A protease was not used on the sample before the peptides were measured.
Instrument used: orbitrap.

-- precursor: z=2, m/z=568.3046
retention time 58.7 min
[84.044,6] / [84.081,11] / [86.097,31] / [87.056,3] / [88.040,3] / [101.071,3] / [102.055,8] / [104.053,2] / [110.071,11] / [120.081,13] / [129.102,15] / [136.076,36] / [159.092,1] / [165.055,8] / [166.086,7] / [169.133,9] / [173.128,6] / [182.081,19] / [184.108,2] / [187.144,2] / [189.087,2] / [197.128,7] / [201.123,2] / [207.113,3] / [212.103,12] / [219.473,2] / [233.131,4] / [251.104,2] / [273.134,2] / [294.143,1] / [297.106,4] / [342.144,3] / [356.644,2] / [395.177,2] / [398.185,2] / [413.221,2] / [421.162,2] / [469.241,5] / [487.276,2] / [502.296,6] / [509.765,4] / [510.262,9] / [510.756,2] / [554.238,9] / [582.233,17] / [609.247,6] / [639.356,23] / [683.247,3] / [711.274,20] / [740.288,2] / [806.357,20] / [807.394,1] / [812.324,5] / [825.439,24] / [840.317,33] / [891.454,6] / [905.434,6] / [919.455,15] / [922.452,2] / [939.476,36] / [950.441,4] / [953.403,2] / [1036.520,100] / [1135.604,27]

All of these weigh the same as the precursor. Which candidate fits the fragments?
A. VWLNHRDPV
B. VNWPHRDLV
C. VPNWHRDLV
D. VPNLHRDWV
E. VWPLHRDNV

Choice C, VPNWHRDLV. Count the b and y ions that match: 2 for A, 5 for B, 9 for C, 6 for D and 2 for E.

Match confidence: 99%
Peak annotations:
ion	m/z
y8	1036.520
y7	939.476
L/I immonium	86.097
precursor	1135.604
y6	825.439
y5	639.356
internal PN	212.103
H immonium	110.071
y8-NH3++	510.262
a2	169.133
b2	197.128
b7	905.434
y4	502.296
b8++	509.765
N immonium	87.056
D immonium	88.040
y7-NH3	922.452
internal PN-CO	184.108
y6++	413.221
W immonium	159.092
b3-NH3	294.143